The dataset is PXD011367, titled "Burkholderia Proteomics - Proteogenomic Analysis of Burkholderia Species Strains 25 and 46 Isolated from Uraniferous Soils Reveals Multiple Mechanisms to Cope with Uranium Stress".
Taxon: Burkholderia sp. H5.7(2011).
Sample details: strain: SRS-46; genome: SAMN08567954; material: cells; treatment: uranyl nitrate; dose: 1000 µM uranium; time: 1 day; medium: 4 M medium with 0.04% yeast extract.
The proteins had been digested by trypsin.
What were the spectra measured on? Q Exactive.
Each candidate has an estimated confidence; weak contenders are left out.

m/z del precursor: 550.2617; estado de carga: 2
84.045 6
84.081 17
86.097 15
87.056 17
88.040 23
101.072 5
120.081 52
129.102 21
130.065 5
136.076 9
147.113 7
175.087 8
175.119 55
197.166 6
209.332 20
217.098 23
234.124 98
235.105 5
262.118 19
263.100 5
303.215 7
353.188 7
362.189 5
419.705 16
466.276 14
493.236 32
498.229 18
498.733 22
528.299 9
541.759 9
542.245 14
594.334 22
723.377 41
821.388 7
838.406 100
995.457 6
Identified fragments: y1 +R 175.119, y2 +K 303.215, y3 +Y 466.276, y4 +Q 594.334, y5 +E 723.377, y5++ 362.189, y6 +D 838.406, y6++ 419.705, y7++ +F 493.236, b2 +NF 262.118, y5-H2O++ 353.188, y6-NH3 821.388, a1 87.056, a2 234.124, int. FD-CO 235.105, int. FD 263.100, Imm-E-H2O 84.045, Imm-K-NH3 84.081, Imm-D 88.040, Imm-Q 101.072, Imm-F 120.081, Imm-Y 136.076
Match: NFDEQYKR
ID confidence: 0.99
Competing matches: -
Mods: none
Chemical formula: C48H70N14O16
Calculated monoisotopic mass: 1098.5094 Da
Intensity explained: 76%
Cleavages seen: 7 of 7
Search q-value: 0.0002
Precursor neutral mass: 1098.509 Da
Order not fixed by the main ion series: none